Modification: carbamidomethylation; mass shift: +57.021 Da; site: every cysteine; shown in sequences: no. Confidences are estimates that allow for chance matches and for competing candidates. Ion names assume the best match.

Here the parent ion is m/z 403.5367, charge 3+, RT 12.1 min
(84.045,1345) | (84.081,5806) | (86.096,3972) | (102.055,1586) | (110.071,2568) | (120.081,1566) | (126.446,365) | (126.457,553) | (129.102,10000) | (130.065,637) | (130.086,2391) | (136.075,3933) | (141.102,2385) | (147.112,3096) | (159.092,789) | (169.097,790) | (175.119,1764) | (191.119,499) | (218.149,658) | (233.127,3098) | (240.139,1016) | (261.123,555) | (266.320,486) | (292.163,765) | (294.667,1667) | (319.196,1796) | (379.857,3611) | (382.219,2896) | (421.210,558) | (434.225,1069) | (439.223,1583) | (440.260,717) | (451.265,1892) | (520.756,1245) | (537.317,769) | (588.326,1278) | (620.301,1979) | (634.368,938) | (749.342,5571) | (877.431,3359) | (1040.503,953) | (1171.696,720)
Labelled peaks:
84.045,imm(E-H2O)
84.081,imm(K-NH3)
102.055,imm(E)
129.102,y1-H2O
130.086,y1-NH3
136.075,imm(Y)
141.102,a2
147.112,y1
159.092,imm(W)
169.097,b2
218.149,y2
319.196,y3
379.857,y9³⁺
421.210,internal YKE
434.225,y4
439.223,y7²⁺
520.756,y8²⁺
620.301,y5
749.342,y6
877.431,y7
1040.503,y8
Sequence: APYKEWDTAK (high)
Mods: none | Monoisotopic mass: 1207.5873 Da | Precursor mass error: +0.8 ppm | Intensity explained: 65% | Bond coverage: 9 of 9 | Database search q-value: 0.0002 | Protein's organism: Sordaria macrospora | Observed mass: 1207.588 Da | Cleavage: one end was not made by the enzyme

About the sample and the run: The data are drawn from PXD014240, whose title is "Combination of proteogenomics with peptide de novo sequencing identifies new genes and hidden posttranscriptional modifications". Sample: Sordaria macrospora. Experimental condition: strain: R19027 (wild type); genotype: wild type; genome: PRJNA391581; material: mycelium; time: 7 days; medium: BMM liquid medium; method: trypsin digestion, pH 8. Protease for the digest: trypsin.